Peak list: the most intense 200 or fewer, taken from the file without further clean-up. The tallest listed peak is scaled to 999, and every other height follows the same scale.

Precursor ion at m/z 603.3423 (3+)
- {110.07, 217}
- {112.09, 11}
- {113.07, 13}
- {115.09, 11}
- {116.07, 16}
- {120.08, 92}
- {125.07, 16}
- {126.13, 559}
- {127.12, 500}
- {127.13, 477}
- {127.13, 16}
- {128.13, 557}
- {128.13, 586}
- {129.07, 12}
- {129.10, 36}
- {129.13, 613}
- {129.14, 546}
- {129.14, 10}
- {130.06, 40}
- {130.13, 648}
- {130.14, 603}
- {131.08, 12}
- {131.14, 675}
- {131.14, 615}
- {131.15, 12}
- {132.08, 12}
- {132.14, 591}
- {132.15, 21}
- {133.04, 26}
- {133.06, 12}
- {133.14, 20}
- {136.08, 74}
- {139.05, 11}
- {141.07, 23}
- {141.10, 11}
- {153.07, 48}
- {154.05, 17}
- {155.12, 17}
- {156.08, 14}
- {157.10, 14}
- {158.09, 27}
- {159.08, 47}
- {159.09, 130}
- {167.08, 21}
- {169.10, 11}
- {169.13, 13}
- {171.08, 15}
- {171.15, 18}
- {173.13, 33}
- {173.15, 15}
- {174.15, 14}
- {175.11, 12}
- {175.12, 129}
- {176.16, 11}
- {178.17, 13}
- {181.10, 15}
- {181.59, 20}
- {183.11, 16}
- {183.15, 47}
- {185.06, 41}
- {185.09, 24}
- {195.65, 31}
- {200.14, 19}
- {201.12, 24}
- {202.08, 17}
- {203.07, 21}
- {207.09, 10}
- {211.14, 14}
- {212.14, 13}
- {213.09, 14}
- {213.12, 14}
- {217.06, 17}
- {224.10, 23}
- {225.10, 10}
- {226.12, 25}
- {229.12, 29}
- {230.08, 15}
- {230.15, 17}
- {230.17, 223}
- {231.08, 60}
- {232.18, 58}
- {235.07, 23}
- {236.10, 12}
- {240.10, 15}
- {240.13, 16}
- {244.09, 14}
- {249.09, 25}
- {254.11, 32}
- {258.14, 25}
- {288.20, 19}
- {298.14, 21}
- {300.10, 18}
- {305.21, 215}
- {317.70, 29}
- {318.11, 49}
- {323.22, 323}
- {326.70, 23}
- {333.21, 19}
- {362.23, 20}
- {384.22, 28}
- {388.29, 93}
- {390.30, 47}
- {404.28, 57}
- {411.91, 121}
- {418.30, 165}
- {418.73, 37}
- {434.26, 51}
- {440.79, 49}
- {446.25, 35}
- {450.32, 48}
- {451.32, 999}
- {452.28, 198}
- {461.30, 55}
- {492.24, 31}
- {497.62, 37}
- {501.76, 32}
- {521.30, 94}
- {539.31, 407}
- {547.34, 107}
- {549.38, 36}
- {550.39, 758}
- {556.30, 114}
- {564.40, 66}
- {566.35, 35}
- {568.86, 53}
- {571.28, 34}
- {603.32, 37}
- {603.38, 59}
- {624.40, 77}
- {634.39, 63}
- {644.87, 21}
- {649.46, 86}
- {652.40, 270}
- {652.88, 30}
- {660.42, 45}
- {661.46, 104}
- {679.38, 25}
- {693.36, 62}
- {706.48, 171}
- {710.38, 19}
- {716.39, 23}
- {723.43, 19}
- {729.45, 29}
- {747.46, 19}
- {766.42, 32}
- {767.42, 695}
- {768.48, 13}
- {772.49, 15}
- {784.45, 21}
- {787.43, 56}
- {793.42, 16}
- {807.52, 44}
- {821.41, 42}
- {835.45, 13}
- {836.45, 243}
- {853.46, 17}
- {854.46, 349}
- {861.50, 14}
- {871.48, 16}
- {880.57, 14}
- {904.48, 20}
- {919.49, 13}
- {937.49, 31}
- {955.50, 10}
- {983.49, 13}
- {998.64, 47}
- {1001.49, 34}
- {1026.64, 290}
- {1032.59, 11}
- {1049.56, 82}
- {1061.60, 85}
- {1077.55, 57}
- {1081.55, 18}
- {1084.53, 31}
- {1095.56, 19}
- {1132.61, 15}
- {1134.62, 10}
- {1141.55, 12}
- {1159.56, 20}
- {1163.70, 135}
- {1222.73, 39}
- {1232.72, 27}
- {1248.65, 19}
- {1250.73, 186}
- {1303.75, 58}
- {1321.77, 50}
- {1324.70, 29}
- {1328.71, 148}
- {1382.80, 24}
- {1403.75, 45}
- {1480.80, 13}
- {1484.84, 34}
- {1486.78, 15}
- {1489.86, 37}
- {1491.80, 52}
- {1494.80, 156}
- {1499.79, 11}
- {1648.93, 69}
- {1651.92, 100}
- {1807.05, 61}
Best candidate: [+304.2071]-FSIDSM[+15.9949]TGVVK[+304.2071] (firm)
PTMs: a TMTpro tag on the N-terminus, oxidation on M6 and a TMTpro tag on K11
Error: +0.2 ppm
Matched intensity: 66%
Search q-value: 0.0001
Source protein: FAT atypical cadherin 1 (Fat1, A0A1L1SQU7)
Precursor neutral mass: 1807.005 Da
Peak labels:
ion	m/z
imm. F	120.08
reporter	126.13
reporter	127.12
reporter	127.13
reporter	127.13
reporter	128.13
reporter	128.13
internal GV-CO	129.10
reporter	129.13
reporter	129.14
reporter	129.14
reporter	130.13
reporter	130.14
internal TG-CO	131.08
reporter	131.14
reporter	131.14
reporter	131.15
reporter	132.14
reporter	132.15
reporter	133.14
internal TG-H2O	141.07
internal GV	157.10
internal TG	159.08
internal SI-CO	173.13
internal SI-H2O	183.11
internal DS-H2O	185.06
internal SI	201.12
internal DS	203.07
internal SM[+15.9949]-H2O	217.06
internal ID	229.12
internal M[+15.9949]T-H2O	231.08
internal SM[+15.9949]	235.07
internal TGV-H2O	240.13
internal M[+15.9949]T	249.09
internal TGV	258.14
intact tag	305.21
y_1	451.32
b_1	452.28
y_7 2+	521.30
b_2	539.31
y_2	550.39
a_3	624.40
b_3-H2O	634.39
y_3	649.46
b_3	652.40
y_4	706.48
b_4	767.42
y_5	807.52
b_5-H2O	836.45
b_5	854.46
b_6-CH4SO	937.49
b_6-H2O	983.49
b_6	1001.49
b_7-H2O	1084.53
b_8-CH4SO	1095.56
b_8-H2O	1141.55
b_8	1159.56

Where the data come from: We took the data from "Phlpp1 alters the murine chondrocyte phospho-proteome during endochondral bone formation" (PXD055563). Organism: Mus musculus. Sample details: material: chondrocytes; extract: total protein (unenriched); fraction: 12. The sample was digested using trypsin. What were the spectra measured on? Orbitrap Fusion Lumos.